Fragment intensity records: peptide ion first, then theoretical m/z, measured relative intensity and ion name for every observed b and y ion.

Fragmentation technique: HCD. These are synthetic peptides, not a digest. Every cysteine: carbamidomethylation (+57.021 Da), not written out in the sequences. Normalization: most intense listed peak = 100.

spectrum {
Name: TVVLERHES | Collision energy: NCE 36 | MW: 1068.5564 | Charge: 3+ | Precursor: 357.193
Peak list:
106.050, 14 = y1
201.123, 12 = b2
235.092, 2 = y2
372.151, 25 = y3
385.693, 10 = y6++
435.227, 3 = y7++
528.253, 26 = y4
657.295, 69 = y5
770.379, 100 = y6
869.448, 13 = y7
}

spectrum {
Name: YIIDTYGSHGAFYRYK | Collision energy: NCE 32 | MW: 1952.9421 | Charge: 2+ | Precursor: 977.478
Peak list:
147.113, 2 = y1
277.155, 100 = b2
310.176, 7 = y2
390.239, 9 = b3
466.277, 12 = y3
505.266, 13 = b4
521.267, 10 = y8++
564.783, 2 = y9++
593.294, 11 = y10++
606.313, 11 = b5
629.341, 18 = y4
674.825, 14 = y11++
725.349, 49 = y12++
769.377, 3 = b6
776.409, 24 = y5
782.863, 27 = y13++
822.894, 9 = b14++
826.398, 2 = b7
839.405, 67 = y14++
847.446, 13 = y6
895.947, 14 = y15++
904.468, 64 = y7
913.430, 18 = b8
1041.526, 36 = y8
1050.489, 7 = b9
1107.510, 5 = b10
1128.558, 25 = y9
1178.548, 9 = b11
1185.580, 72 = y10
1325.616, 2 = b12
1348.643, 43 = y11
1449.691, 29 = y12
1488.679, 2 = b13
1564.718, 38 = y13
1644.781, 2 = b14
1677.802, 23 = y14
}

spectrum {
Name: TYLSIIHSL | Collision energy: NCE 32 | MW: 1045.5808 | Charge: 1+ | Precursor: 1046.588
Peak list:
265.118, 30 = b2
356.193, 100 = y3
378.202, 19 = b3
465.234, 28 = b4
469.277, 29 = y4
578.318, 25 = b5
669.393, 12 = y6
691.403, 7 = b6
828.461, 22 = b7
915.493, 20 = b8
}

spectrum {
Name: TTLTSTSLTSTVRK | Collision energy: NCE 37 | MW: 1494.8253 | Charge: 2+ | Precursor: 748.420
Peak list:
147.113, 3 = y1
203.103, 55 = b2
303.214, 7 = y2
316.187, 13 = b3
402.282, 5 = y3
402.751, 1 = y7++
417.234, 11 = b4
446.267, 1 = y8++
496.790, 3 = y9++
503.330, 8 = y4
504.266, 1 = b5
540.306, 6 = y10++
590.362, 25 = y5
590.830, 6 = y11++
647.372, 5 = y12++
691.410, 56 = y6
697.896, 1 = y13++
804.494, 33 = y7
891.526, 62 = y8
992.573, 59 = y9
1079.605, 100 = y10
1180.653, 89 = y11
1293.737, 26 = y12
}

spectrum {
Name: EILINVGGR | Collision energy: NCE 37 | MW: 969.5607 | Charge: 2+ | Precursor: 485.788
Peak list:
175.119, 12 = y1
232.140, 3 = y2
243.134, 34 = b2
289.162, 27 = y3
356.218, 5 = b3
388.230, 22 = y4
502.273, 100 = y5
615.357, 64 = y6
728.441, 69 = y7
}

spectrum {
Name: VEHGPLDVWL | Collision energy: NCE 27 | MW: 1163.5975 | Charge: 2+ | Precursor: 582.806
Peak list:
132.102, 11 = y1
318.181, 26 = y2
366.177, 4 = b3
374.685, 3 = b7++
423.199, 3 = b4
424.219, 3 = b8++
517.259, 9 = b9++
520.251, 2 = b5
633.336, 5 = b6
748.362, 30 = b7
847.431, 100 = b8
1033.510, 18 = b9
}

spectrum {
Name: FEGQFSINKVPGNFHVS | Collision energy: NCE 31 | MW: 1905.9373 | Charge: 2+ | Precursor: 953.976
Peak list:
205.118, 1 = y2
277.118, 25 = b2
334.140, 7 = b3
342.177, 28 = y3
462.198, 15 = b4
489.246, 6 = y4
526.264, 4 = b9++
603.289, 2 = y5
609.267, 7 = b5
624.325, 7 = b11++
649.846, 1 = y12++
660.310, 5 = y6
696.299, 3 = b6
723.380, 2 = y13++
757.363, 100 = y7
783.391, 2 = b14++
809.383, 4 = b7
815.920, 5 = y15++
851.920, 12 = b15++
856.431, 14 = y8
880.442, 1 = y16++
901.455, 4 = b16++
923.426, 3 = b8
984.526, 7 = y9
1051.521, 4 = b9
1098.569, 11 = y10
1150.589, 31 = b10
1211.653, 4 = y11
1298.685, 7 = y12
1418.706, 2 = b13
1445.754, 4 = y13
1565.775, 4 = b14
}

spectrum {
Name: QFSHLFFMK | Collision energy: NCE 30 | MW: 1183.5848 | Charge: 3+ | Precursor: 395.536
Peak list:
147.113, 100 = y1
213.114, 5 = y3++
276.134, 1 = b2
278.153, 93 = y2
307.158, 1 = b5++
411.720, 48 = y6++
425.222, 73 = y3
454.227, 21 = b7++
455.236, 49 = y7++
500.225, 5 = b4
528.770, 9 = y8++
572.290, 71 = y4
613.309, 5 = b5
685.374, 60 = y5
822.433, 6 = y6
909.465, 2 = y7
}

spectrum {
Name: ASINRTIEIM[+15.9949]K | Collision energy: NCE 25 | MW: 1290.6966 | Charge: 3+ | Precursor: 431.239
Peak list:
147.113, 5 = y1
159.076, 19 = b2
294.148, 8 = y2
322.180, 2 = b6++
407.232, 7 = y3
453.758, 4 = y7++
510.779, 53 = y8++
536.275, 13 = y4
542.305, 2 = b5
567.321, 100 = y9++
610.837, 89 = y10++
643.352, 5 = b6
649.359, 2 = y5
750.407, 1 = y6
}

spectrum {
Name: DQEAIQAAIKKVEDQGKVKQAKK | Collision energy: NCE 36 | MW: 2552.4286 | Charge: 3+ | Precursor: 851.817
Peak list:
147.113, 17 = y1
244.093, 100 = b2
275.208, 12 = y2
346.245, 8 = y3
373.135, 71 = b3
443.795, 2 = y8++
444.173, 59 = b4
474.303, 13 = y4
507.825, 3 = y9++
557.257, 7 = b5
565.338, 2 = y10++
602.398, 15 = y5
629.859, 2 = y11++
679.394, 4 = y12++
701.467, 11 = y6
743.441, 6 = y13++
770.404, 2 = b14++
807.489, 12 = y14++
829.562, 3 = y7
864.031, 6 = y15++
886.583, 8 = y8
899.549, 11 = y16++
935.068, 18 = y17++
999.097, 18 = y18++
1014.642, 9 = y9
1055.639, 12 = y19++
1091.157, 14 = y20++
1129.669, 5 = y10
1155.679, 10 = y21++
1196.663, 2 = b11
1258.711, 6 = y11
1357.780, 5 = y12
1485.875, 3 = y13
}